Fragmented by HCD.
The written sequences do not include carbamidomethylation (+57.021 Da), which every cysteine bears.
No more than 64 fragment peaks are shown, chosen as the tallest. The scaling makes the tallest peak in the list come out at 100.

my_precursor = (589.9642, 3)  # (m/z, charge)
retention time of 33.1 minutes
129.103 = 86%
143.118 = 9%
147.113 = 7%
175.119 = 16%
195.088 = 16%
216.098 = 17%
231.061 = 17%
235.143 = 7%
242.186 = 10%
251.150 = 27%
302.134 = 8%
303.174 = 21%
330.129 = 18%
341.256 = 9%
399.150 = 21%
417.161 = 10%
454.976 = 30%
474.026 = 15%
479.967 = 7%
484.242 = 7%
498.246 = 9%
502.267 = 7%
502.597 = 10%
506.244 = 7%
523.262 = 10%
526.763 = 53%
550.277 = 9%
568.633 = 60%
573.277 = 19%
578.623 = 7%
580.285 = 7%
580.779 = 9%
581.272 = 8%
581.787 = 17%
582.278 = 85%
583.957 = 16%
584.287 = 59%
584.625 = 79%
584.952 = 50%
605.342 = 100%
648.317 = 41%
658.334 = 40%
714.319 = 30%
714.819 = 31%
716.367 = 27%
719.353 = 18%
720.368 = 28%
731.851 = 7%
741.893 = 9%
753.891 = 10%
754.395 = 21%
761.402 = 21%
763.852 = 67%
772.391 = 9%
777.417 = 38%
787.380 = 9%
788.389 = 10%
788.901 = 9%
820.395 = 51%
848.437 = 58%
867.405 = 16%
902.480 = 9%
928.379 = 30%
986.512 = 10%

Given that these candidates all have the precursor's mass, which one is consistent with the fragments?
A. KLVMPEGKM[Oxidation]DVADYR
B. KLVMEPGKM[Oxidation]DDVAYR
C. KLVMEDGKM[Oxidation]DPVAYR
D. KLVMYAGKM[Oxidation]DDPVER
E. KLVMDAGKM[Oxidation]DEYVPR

C. Ion types: b and y; matched: 8 for A, 8 for B, 13 for C, 6 for D and 6 for E.

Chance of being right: 0.99
Peak annotations: y1 175.119, y5 605.342, y5 2+ 303.174, y6 720.368, y7 867.405, y9 2+ 526.763, y12 2+ 714.319, y13 2+ 763.852, y14 2+ 820.395, b2 242.186, b3 341.256, b6 716.367, b10 2+ 582.278, y13-CH4SO 2+ 731.851, precursor-CH4SO 3+ 568.633, precursor-H2O 3+ 583.957, y12 2+ M+1 714.819